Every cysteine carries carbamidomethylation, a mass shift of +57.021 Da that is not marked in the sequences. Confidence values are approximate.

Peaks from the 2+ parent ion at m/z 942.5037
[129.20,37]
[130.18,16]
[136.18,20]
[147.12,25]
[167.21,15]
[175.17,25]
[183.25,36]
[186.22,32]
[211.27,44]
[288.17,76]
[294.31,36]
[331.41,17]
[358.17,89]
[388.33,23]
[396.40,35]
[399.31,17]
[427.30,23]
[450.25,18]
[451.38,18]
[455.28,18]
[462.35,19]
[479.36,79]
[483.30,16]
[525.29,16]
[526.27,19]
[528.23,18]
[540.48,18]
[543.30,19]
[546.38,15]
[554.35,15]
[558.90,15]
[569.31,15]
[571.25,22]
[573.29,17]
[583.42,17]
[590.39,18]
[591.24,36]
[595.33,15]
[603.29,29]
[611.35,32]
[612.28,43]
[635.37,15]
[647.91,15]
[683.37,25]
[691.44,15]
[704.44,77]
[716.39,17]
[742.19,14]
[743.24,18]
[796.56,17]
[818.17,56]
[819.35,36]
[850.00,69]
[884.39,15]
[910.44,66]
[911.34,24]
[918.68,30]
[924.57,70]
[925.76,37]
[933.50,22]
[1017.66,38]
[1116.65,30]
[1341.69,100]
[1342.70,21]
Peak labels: 175.17 = y1, 591.24 = y7, 704.44 = y8, 918.68 = y10, 1017.66 = y11, 1116.65 = y12, 558.90 = y12²⁺, 1341.69 = y14, 850.00 = y17²⁺, 186.22 = b2, 396.40 = b4, 543.30 = b5, 573.29 = y7-H2O, 525.29 = b5-H2O, 526.27 = b5-NH3, 933.50 = parent-H2O²⁺, 1342.70 = y14+i
First choice: GKPLM[+15.9949]PQVVVDLGSGGTGR
ID confidence: very high
Could also be: n/a
Error: -0.3 ppm
Explained intensity: 31%
Bonds covered: 9 of 18
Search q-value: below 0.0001
Neutral mass: 1882.993 Da

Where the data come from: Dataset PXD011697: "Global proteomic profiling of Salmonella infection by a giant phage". Species of origin: Salmonella phage SPN3US. For digestion, trypsin was used. Instrument used: Orbitrap Fusion Lumos. Fragments were measured at unit resolution, so match them within 0.5 m/z.